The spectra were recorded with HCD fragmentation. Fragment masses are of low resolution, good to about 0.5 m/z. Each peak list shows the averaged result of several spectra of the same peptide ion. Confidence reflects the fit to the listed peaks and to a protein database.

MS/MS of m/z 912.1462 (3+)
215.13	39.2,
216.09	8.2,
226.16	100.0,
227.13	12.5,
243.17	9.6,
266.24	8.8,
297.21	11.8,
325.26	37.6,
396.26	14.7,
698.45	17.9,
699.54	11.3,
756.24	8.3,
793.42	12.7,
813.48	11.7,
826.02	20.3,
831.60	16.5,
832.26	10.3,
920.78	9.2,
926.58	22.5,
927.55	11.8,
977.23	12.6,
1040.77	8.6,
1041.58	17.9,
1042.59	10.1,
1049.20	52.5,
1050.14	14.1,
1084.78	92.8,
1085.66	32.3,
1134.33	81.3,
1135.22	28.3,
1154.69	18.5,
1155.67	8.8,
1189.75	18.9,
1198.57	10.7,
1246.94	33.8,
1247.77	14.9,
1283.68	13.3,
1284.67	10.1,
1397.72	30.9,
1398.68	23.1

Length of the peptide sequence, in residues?
24 residues in total.

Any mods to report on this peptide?
Yes, this peptide has a heavy SILAC label on L23.

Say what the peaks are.
266.24 [y2 +L[+6.0201]K], 698.45 [y5 +REF], 813.48 [y6 +D], 926.58 [y7 +L], 1041.58 [y8 +D], 1154.69 [y9 +L], 1283.68 [y10 +E], 1397.72 [y11 +N], 756.24 [y12 2+ +L], 920.78 [y15 2+ +EEA], 977.23 [y16 2+ +L], 1049.20 [y18 2+ +GS], 1084.78 [y19 2+ +A], 1134.33 [y20 2+ +V], 1198.57 [y21 2+ +Q], 1246.94 [y22 2+ +P], 831.60 [y22 3+], 243.17 [b2 +EI], 396.26 [y3-NH3], 215.13 [a2], 927.55 [y7 isotope], 1042.59 [y8 isotope], 1155.67 [y9 isotope], 1284.67 [y10 isotope], 1398.68 [y11 isotope]

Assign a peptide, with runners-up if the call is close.
1. EIPQVAGSLEEALNELDLDREFL[+6.0201]K (confidence 0.99)

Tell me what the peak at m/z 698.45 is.
The peak at m/z 698.45 belongs to y5, i.e. the last 5 residues (REFLK), charge 1+.

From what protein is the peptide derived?
Glutamine synthetase (glnA, P0A9C5), residues 407 to 430.

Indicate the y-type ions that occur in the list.
y2, y5, y6, y7, y8, y9, y10, y11, y12, y15, y16, y18, y19, y20, y21 and y22.

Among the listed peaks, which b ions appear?
b2.